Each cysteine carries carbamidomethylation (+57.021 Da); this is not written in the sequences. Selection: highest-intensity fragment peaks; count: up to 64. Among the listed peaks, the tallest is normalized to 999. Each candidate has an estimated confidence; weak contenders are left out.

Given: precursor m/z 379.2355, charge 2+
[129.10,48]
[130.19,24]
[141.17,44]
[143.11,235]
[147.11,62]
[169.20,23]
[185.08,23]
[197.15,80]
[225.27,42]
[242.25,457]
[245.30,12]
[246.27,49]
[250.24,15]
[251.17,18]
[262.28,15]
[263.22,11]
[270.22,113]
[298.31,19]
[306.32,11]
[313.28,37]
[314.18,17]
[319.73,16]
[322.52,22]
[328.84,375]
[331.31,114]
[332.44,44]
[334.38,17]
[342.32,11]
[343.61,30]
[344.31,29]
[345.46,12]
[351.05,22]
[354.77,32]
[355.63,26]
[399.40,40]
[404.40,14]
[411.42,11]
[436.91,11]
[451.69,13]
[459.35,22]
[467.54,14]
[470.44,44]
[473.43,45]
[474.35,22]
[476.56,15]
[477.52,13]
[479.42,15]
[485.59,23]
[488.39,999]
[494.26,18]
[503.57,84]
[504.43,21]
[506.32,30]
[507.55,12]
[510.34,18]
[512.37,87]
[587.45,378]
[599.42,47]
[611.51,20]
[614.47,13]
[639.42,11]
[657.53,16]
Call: VAVELVK, probable
Monoisotopic mass: 756.4745 Da | Precursor error: -23.9 ppm | Explained intensity: 60% | Cleavages seen: 5 of 6 | Specificity: one end was not made by the enzyme
Fragment matches:
- y1, 147.11
- y2, 246.27
- y4, 488.39
- y5, 587.45
- b3, 270.22
- b4, 399.40
- b5, 512.37
- y1-H2O, 129.10
- y4-H2O, 470.44
- a2, 143.11
- a3, 242.25

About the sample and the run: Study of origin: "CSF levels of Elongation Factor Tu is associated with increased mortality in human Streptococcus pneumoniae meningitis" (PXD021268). The sample comes from Homo sapiens. Experimental condition: material: cerebrospinal fluid; clinical group: pneumococcal meningitis; time: hospital admission, before antibiotics. Proteolytic enzyme: trypsin. Fragmentation: CID; instrument: LTQ Orbitrap. The fragment scans are low resolution (about ±0.5 m/z).